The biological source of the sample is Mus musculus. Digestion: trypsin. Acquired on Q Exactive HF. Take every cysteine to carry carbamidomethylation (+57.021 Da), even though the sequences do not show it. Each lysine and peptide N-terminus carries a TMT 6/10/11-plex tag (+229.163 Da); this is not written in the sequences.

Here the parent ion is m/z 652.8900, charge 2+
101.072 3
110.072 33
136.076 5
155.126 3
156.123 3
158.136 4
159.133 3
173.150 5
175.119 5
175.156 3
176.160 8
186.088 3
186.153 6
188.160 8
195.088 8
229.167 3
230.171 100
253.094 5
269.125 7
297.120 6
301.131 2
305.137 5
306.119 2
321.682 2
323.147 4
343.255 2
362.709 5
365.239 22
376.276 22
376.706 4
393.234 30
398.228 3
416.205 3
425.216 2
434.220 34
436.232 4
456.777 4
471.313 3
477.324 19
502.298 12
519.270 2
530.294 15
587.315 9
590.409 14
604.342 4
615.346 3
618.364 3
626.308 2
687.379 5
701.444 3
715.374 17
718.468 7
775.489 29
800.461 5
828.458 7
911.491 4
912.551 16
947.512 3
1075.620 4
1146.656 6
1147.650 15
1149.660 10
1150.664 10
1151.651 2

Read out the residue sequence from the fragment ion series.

Since the precursor at m/z 652.8900 has charge 2+, its neutral mass is 1303.765 Da.

Beginning at water plus a proton (19.018), read the y ions from the C-terminus:
y1 376.276: +357.258 = K(+229.16)
y2 477.324: +101.048 = T
y3 590.409: +113.085 = L/I
y4 718.468: +128.059 = Q
y5 775.489: +57.021 = G
y6 912.551: +137.062 = H
Interval from the last y ion to the full peptide (MH+): 392.22 = Y with the terminal +229.16

The b series goes from the N-terminus, and its starting value is a proton (1.007):
b1 393.234: +392.227 = Y with the terminal +229.16
b2 530.294: +137.060 = H
b3 587.315: +57.021 = G
b4 715.374: +128.059 = Q
b5 828.458: +113.084 = L/I
From the final b ion to the full peptide (MH+, water subtracted): 458.30 = a gap (could be K(+229.16) + T, in either order)

The peptide that matches is YHGQLTK, with a calculated mass of 1303.765 Da. Caveat: nothing in these steps tells L from I.

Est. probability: 0.99
Annotated peaks: whole tag 230.17, Imm-H 110.07, b1 393.23, y5 775.49, y1 376.28, a1 365.24, y2 477.32, b4 715.37, y6 912.55, b2 530.29, y3 590.41, a2 502.30, b3 587.32, HG internal 195.09, b5 828.46, y4 718.47, a4 687.38, Imm-Y 136.08, a5 800.46, HGQ internal 323.15, HGQL internal 436.23, y6(2+) 456.78, b6-H2O 911.49, y4-NH3 701.44, GQ internal 186.09, Imm-Q 101.07